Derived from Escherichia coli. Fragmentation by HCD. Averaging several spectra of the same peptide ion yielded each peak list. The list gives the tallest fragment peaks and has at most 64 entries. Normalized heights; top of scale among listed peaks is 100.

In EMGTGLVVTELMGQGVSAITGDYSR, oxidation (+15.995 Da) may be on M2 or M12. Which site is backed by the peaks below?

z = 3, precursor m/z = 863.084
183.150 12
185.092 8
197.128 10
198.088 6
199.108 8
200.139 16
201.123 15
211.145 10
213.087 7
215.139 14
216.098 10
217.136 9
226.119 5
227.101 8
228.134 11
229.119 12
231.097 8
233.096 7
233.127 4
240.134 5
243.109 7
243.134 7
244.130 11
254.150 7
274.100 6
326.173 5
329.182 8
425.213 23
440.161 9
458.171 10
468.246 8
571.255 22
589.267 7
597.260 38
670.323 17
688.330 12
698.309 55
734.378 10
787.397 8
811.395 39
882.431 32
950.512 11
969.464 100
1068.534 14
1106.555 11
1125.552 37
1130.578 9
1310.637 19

b7 at 688.330, b8 at 787.397 and b11 at 1130.578 can be matched with the modification on M12, but not with it on M2. M12 is the modified position, so the peptide reads EMGTGLVVTELM[+15.9949]GQGVSAITGDYSR.

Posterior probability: 0.99
Explained peaks:
425.21,y3
597.26,y5
698.31,y6
811.40,y7
882.43,y8
969.46,y9
1068.53,y10
1125.55,y11
1310.64,y13
589.27,b6
688.33,b7
787.40,b8
1130.58,b11
458.17,b5-H2O
571.26,b6-H2O
670.32,b7-H2O
233.10,a2
197.13,internal IT-H2O
198.09,internal GTG-H2O
201.12,internal VT
213.09,internal TE-H2O
215.14,internal IT
216.10,internal GTG
226.12,internal GVS-H2O
231.10,internal TE
243.11,internal GQG
243.13,internal EL
244.13,internal GVS
274.10,internal TGD
329.18,internal GTGL